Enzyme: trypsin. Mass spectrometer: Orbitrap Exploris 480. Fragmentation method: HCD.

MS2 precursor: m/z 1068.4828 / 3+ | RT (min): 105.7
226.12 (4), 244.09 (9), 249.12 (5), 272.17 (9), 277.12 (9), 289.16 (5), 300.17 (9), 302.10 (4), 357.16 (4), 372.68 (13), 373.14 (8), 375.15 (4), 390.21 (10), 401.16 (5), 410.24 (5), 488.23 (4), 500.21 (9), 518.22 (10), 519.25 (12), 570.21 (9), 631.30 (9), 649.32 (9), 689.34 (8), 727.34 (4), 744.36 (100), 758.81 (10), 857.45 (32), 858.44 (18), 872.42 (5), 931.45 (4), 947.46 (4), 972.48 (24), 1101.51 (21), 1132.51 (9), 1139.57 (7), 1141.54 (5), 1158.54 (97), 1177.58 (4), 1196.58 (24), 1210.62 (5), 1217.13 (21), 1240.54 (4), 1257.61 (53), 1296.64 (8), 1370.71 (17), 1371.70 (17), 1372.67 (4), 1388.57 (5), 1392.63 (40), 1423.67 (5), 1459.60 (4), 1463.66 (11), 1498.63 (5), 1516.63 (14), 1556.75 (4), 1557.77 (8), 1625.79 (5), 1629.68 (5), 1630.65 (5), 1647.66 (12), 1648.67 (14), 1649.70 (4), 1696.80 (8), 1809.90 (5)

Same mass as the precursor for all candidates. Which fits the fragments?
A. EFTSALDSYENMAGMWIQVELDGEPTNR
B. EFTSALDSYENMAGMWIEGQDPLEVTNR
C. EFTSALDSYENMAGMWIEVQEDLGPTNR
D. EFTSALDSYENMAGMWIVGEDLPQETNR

The peptide is EFTSALDSYENMAGMWIVGEDLPQETNR (D). The b and y ions that match come to 11 for A, 11 for B, 11 for C and 17 for D.

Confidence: near certain, 99%
Assignments: 289.16: y2; 390.21: y3; 519.25: y4; 744.36: y6; 372.68: y6^2; 857.45: y7; 972.48: y8; 1101.51: y9; 1158.54: y10; 1257.61: y11; 1556.75: y13; 277.12: b2; 649.32: b6; 1388.57: b12; 1459.60: b13; 1516.63: b14; 1647.66: b15; 727.34: y6-NH3; 518.22: b5-H2O; 631.30: b6-H2O; 1498.63: b14-H2O; 1630.65: b15-NH3; 249.12: a2; 226.12: internal PQ; 244.09: internal EN; 272.17: internal WI-CO; 300.17: internal WI; 302.10: internal GED; 375.15: internal GMW; 401.16: internal VGED; 488.23: internal GMWI; 1648.67: b15 M+1
Another precursor seems to contribute: KLEETGAMAYTTVVAATASDPAPMQYLAPYSATAMGEYFR (4+, m/z 1069.26): 931.45: b9; 1132.51: y10; 1392.63: y12; 1463.66: y13